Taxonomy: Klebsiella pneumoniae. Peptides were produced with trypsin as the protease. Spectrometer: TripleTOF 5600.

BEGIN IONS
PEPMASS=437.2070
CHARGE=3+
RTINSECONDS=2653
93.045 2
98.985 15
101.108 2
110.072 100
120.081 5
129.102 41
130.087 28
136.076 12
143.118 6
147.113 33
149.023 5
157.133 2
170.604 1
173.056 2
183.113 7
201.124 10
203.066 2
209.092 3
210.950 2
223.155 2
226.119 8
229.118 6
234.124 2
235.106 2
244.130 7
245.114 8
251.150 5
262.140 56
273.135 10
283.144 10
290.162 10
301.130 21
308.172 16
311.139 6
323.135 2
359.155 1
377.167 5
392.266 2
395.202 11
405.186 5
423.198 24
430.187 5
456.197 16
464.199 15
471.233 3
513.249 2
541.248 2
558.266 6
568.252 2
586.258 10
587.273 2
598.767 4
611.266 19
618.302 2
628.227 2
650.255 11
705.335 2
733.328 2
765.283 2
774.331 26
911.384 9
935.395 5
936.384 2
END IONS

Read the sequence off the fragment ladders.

The 3+ precursor at m/z 437.2070 corresponds to a neutral mass of 1308.599 Da.

Stepping through the y ions from the C-terminus, beginning from water plus a proton (19.018):
y1 147.113: +128.095 = K
y2 262.140: +115.027 = D
y3 377.167: +115.027 = D
y4 464.199: +87.032 = S
y5 611.266: +147.067 = F
y6 774.331: +163.065 = Y
y7 911.384: +137.053 = H
What is left from the last y ion to MH+: 398.22 = unidentified residues

What the steps support is [gap 398.22]HYFSDDK; they leave the rest open.

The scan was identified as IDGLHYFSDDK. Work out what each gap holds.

IDGL accounts for the 398.22 gap (calc. 398.217).
Calculated mass 1308.599 Da; observed 1308.599 Da.

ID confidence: very high, 99%
What each peak is: 101.108 (imm. K); 110.072 (imm. H); 120.081 (imm. F); 129.102 (y1-H2O+); 130.087 (y1-NH3+); 136.076 (imm. Y); 147.113 (y1+); 173.056 (internal-DG); 201.124 (a2+); 203.066 (internal-SD); 223.155 (internal-LH-CO); 229.118 (b2+); 235.106 (internal-FS); 244.130 (y2-H2O+); 245.114 (y2-NH3+); 251.150 (internal-LH); 262.140 (y2+); 273.135 (internal-HY-CO); 283.144 (internal-YF-CO); 301.130 (internal-HY); 308.172 (internal-GLH); 311.139 (internal-YF); 359.155 (y3-H2O+); 377.167 (y3+); 423.198 (internal-DGLH); 456.197 (y7++); 464.199 (y4+); 471.233 (internal-GLHY); 541.248 (y9++); 598.767 (y10++); 611.266 (y5+); 774.331 (y6+); 911.384 (y7+)